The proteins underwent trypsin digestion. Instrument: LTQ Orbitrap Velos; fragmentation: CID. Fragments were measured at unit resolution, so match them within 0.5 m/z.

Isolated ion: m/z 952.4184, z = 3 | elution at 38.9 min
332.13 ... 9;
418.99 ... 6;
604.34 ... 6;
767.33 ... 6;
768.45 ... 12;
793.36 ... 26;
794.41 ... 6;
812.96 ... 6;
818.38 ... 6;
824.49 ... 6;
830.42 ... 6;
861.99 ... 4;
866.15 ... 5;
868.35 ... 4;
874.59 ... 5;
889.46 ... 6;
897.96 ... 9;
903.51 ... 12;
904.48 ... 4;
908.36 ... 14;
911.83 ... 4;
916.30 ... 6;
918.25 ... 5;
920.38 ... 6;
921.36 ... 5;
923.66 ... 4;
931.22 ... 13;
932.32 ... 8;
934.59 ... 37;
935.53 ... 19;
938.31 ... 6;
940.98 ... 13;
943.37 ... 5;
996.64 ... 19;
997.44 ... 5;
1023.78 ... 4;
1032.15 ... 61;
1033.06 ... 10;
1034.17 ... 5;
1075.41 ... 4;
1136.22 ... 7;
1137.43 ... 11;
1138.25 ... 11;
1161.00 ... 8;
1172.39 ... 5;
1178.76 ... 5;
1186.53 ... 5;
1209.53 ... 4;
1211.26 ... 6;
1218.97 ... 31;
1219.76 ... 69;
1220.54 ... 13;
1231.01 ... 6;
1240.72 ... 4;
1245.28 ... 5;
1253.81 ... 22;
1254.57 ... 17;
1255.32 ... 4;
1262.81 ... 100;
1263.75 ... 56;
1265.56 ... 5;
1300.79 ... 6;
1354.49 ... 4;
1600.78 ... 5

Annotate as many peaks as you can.
332.13 = y3, 418.99 = y4, 767.33 = b15^2, 793.36 = y7, 794.41 = y7 13C, 903.51 = b26^3, 920.38 = b10-H2O, 938.31 = b10, 996.64 = b19^2, 1032.15 = b20^2, 1137.43 = b22^2, 1172.39 = b12, 1209.53 = y11, 1218.97 = b23^2, 1253.81 = b24-H2O^2, 1262.81 = b24^2

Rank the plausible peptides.
VSAAGQTEGHPHDVM[Oxidation]ITDEAPNYSPSE
Estimated probability: 99%

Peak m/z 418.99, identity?
The m/z 418.99 peak is y4, meaning the last 4 residues (SPSE), charge 1+.